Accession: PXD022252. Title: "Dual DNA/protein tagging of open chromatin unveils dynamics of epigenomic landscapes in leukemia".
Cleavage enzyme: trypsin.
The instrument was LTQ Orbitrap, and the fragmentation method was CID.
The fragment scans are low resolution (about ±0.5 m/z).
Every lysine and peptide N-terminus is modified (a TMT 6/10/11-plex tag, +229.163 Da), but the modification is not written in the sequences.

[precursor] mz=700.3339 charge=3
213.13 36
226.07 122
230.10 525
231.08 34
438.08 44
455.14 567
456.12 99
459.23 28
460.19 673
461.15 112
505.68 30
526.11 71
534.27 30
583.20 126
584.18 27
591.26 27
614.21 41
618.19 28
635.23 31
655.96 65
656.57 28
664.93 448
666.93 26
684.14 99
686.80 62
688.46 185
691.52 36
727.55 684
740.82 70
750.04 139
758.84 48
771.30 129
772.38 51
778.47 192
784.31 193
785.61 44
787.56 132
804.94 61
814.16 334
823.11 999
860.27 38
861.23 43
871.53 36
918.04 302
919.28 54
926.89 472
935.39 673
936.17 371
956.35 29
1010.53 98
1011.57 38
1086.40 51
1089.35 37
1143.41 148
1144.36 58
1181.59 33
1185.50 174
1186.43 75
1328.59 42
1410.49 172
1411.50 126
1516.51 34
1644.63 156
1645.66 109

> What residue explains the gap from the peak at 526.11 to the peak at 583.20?
The match is glycine (G): gap 57.09, residue mass 57.02.

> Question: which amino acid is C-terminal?
N (asparagine).

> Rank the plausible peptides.
TEPGIGPEGNM[+15.9949]STGAPQPN
Confidence: firm, 99%

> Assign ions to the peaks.
230.10 (y2); 455.14 (y4); 526.11 (y5); 583.20 (y6); 684.14 (y7); 771.30 (y8); 918.04 (y9); 1089.35 (y11); 460.19 (b2); 614.21 (b4); 727.55 (b5); 784.31 (b6); 1010.53 (b8); 534.27 (b9^2); 1181.59 (b10); 591.26 (b10^2); 1328.59 (b11); 664.93 (b11^2); 1516.51 (b13); 758.84 (b13^2); 787.56 (b14^2); 1644.63 (b15); 823.11 (b15^2); 871.53 (b16^2); 935.39 (b17^2); 213.13 (y2-NH3); 438.08 (y4-NH3); 655.96 (b11-H2O^2); 750.04 (b13-H2O^2); 778.47 (b14-H2O^2); 814.16 (b15-H2O^2); 456.12 (y4 13C); 461.15 (b2 13C); 584.18 (y6 13C); 772.38 (y8 13C); 1011.57 (b8 13C); 1645.66 (b15 13C)

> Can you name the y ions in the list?
y2, y4, y5, y6, y7, y8, y9 and y11.

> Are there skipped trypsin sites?
None were missed.

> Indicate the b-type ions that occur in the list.
b2, b4, b5, b6, b8, b9, b10, b11, b13, b14, b15, b16 and b17.

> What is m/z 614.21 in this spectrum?
You are looking at b4 at m/z 614.21, which corresponds to the first 4 residues (TEPG), charge 1+.